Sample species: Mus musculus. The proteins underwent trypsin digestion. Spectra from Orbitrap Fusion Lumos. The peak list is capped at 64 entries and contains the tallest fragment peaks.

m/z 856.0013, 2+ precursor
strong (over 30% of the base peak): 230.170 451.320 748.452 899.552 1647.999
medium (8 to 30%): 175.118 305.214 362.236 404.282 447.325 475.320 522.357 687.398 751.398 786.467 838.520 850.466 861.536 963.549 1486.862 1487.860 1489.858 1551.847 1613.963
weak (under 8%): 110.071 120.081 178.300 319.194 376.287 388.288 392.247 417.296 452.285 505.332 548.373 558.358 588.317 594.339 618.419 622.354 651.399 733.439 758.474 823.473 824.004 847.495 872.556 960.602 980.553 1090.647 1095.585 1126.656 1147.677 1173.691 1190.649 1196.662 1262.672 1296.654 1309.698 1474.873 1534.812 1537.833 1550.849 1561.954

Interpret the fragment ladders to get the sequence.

The precursor's neutral mass is 1709.988 Da, given m/z 856.0013 and charge 2+.

From the C-terminus, the y series, with water plus one proton (19.018) as its origin:
y1 451.320: +432.302 = K(+304.21)
y2 522.357: +71.037 = A
y3 651.399: +129.042 = E
y4 748.452: +97.053 = P
y5 861.536: +113.084 = L/I
y6 960.602: +99.066 = V
Delta (MH+ - last y): 750.39 = unidentified residues

Beginning at a proton (1.007), read the b ions from the N-terminus:
b1 362.236: +361.229 = G with the terminal +304.21
b2 475.320: +113.084 = L/I
b3 622.354: +147.034 = M(+15.99)
b4 751.398: +129.044 = E
b5 850.466: +99.068 = V
b6 963.549: +113.083 = L/I

Assigned peptide (tmtpro)-GLM(ox)EVLPEAK(tmtpro), theoretical mass 1709.988 Da. The mass differences alone cannot distinguish L from I.

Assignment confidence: near certain, 99%
Assigned peaks:
451.320  y1
522.357  y2
651.399  y3
748.452  y4
861.536  y5
960.602  y6
362.236  b1
475.320  b2
622.354  b3
751.398  b4
850.466  b5
963.549  b6
505.332  y2-NH3
558.358  b3-CH4SO
687.398  b4-CH4SO
786.467  b5-CH4SO
899.552  b6-CH4SO
447.325  a2
824.004  p-CH4SO++
847.495  p-NH3++
305.214  intact tag